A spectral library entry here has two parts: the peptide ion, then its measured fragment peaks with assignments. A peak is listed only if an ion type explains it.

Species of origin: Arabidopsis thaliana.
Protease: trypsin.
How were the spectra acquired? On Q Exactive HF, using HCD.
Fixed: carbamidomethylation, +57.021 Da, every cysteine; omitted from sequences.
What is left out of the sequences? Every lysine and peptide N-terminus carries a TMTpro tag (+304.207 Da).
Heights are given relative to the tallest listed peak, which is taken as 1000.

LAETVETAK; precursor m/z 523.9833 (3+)
1) 102.055, 284 imm. E
2) 305.214, 227 whole tag
3) 418.299, 286 b1
4) 451.320, 1000 y1
5) 489.335, 250 b2
6) 522.358, 250 y2
7) 618.378, 337 b3
8) 623.405, 169 y3
9) 701.415, 301 b4-H2O
10) 719.426, 370 b4
11) 818.489, 138 b5
P(correct): 0.99

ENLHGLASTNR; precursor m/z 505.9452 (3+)
1) 102.056, 32 imm. E
2) 110.072, 1000 imm. H
3) 112.087, 31 imm. R-NH3
4) 158.093, 42 y1-NH3
5) 175.119, 116 y1
6) 195.088, 48 internal HG
7) 272.135, 40 y2-NH3
8) 305.214, 195 whole tag
9) 399.726, 40 b4++
10) 406.262, 57 a1
11) 428.235, 66 b5++
12) 434.257, 215 b1
13) 477.242, 40 y4
14) 548.304, 280 b2
15) 633.390, 122 a3
16) 661.384, 203 b3
17) 701.357, 34 y7-NH3
18) 718.384, 332 y7
19) 855.440, 72 y8
P(correct): 0.99

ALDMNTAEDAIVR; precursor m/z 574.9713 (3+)
1) 102.055, 119 imm. E
2) 104.053, 333 imm. M
3) 155.081, 46 internal TA-H2O
4) 158.092, 52 y1-NH3
5) 173.092, 68 internal TA
6) 175.119, 450 y1
7) 198.087, 92 internal NT-H2O
8) 201.087, 53 internal AE
9) 216.098, 45 internal NT
10) 257.161, 76 y2-NH3
11) 274.188, 88 y2
12) 305.215, 84 whole tag
13) 316.114, 99 internal AED
14) 376.251, 229 b1
15) 387.270, 85 y3
16) 458.308, 378 y4
17) 489.335, 190 b2
18) 573.335, 268 y5
19) 604.362, 1000 b3
20) 684.370, 70 y6-H2O
21) 702.377, 398 y6
22) 735.402, 274 b4
23) 773.415, 252 y7
24) 849.444, 112 b5
25) 874.461, 120 y8
P(correct): 0.99

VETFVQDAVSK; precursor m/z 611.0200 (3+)
1) 120.081, 491 imm. F
2) 305.214, 198 whole tag
3) 404.282, 126 b1
4) 451.319, 607 y1
5) 533.323, 96 b2
6) 538.352, 1000 y2
7) 616.362, 111 b3-H2O
8) 634.372, 251 b3
9) 637.421, 100 y3
10) 753.445, 70 a4
11) 763.428, 63 b4-H2O
12) 781.436, 331 b4
13) 880.508, 125 b5
P(correct): 0.99